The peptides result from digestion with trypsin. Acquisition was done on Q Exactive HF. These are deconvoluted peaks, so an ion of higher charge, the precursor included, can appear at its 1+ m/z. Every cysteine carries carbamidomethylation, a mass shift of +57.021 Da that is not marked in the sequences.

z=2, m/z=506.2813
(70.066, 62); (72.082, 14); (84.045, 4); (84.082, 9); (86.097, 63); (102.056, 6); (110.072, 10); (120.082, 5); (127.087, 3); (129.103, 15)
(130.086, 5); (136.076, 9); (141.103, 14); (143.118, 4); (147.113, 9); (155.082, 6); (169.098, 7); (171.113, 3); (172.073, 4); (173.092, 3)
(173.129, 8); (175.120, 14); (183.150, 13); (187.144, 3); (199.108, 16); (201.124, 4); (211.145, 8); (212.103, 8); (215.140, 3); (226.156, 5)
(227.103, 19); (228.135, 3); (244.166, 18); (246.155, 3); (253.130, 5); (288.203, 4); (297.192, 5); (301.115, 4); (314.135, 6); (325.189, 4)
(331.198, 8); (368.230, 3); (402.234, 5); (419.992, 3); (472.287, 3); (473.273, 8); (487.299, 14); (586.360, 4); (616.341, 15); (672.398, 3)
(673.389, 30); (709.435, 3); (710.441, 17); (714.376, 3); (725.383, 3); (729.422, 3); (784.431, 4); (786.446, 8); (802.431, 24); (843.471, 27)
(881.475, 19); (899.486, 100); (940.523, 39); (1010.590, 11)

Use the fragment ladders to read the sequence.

Since the precursor at m/z 506.2813 has charge 2+, its neutral mass is 1010.548 Da.

y ladder, starting at 19.018 for water plus a proton, read from the C-terminus:
y1 175.120: +156.102 = R
y2 246.155: +71.035 = A
y? 487.299: +241.144 = maybe L/I + Q; order not shown
y? 616.341: +129.042 = E
y? 729.422: +113.081 = L/I
y? 786.446: +57.024 = G
y? 843.471: +57.025 = G
y? 940.523: +97.052 = P
Final y -> MH+: 71.03 = A

These steps get as far as APGGLE[241.144 Da]AR, leaving the gaps open. Leu and Ile weigh the same, so both are written L.

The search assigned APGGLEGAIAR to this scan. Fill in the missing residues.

241.144 = GAI (calculated 241.143)
Whole peptide: calculated 1010.551 Da, measured 1010.548.

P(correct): 99%
Fragment annotation: imm(P) = 70.066, imm(E-18) = 84.045, imm(L/I) = 86.097, imm(E) = 102.056, a2 = 141.103, b2 = 169.098, y1 = 175.120, int. PGG = 212.103, int. GGL = 228.135, y2 = 246.155, int. PGGL = 325.189, y5 = 487.299, y6 = 616.341, y7 = 729.422, y8 = 786.446, y9 = 843.471, y10 = 940.523